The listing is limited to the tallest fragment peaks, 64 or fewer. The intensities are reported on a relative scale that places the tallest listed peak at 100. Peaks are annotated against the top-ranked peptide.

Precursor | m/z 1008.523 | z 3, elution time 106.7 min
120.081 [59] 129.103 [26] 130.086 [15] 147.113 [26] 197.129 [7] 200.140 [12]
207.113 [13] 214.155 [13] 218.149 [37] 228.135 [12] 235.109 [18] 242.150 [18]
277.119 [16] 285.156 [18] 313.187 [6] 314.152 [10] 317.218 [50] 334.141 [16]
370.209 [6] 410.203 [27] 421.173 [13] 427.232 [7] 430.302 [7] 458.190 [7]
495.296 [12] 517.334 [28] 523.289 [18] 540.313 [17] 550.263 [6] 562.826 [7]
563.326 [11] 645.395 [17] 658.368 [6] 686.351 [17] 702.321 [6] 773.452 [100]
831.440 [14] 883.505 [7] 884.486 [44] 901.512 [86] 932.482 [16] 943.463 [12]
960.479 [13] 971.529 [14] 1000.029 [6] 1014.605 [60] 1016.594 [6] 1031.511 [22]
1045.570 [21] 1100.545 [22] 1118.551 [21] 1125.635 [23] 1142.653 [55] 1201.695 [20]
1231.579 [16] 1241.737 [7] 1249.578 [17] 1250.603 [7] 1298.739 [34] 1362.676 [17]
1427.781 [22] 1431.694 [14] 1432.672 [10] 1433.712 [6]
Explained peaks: F immonium 120.081; y_1-H2O 129.103; y_1-NH3 130.086; y_1 147.113; y_2-H2O 200.140; internal-SF-CO 207.113; a_3 214.155; y_2 218.149; internal-NL 228.135; internal-SF 235.109; b_3 242.150; internal-FE 277.119; internal-GVQ 285.156; b_4 313.187; y_3 317.218; internal-FEG 334.141; internal-QIQ 370.209; b_5-NH3 410.203; internal-YQE 421.173; b_5 427.232; y_4 430.302; y_5 517.334; b_6-NH3 523.289; b_6 540.313; y_11-H2O^2 562.826; y_6 645.395; b_7-NH3 686.351; y_8 773.452; b_8 831.440; y_9-H2O 883.505; y_9-NH3 884.486; y_9 901.512; a_9 932.482; b_9-NH3 943.463; b_9 960.479; y_10 1014.605; b_10 1031.511; b_11-H2O 1100.545; b_11 1118.551; y_11-NH3 1125.635; y_11 1142.653; b_12-H2O 1231.579; y_12 1241.737; b_12 1249.578; y_13 1298.739; b_13 1362.676; y_14 1427.781; b_14-H2O 1431.694; b_14-NH3 1432.672
Putative IDs:
1. AGLANLYQEASMLSFEGVQIQGAQSIVAK (0.99)
Monoisotopic mass: 3022.5434 Da | Intensity explained: 89% | Bond coverage: 23 of 28 | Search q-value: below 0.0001 | Protein: NTF2 domain-containing protein (LOC101266683, A0A3Q7FC69) | Position in protein: 23-51 | Species: Solanum lycopersicum | Residues whose order the peaks leave open: A1-L3, Y7-Q8, S14-F15, G22-A23

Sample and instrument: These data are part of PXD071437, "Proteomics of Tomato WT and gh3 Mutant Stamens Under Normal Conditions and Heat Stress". The analysed material came from Solanum lycopersicum. Experimental condition: strain: Micro-Tom; material: stamens from 10 mm floral buds. Cleaved with trypsin. Acquisition instrument: Q Exactive.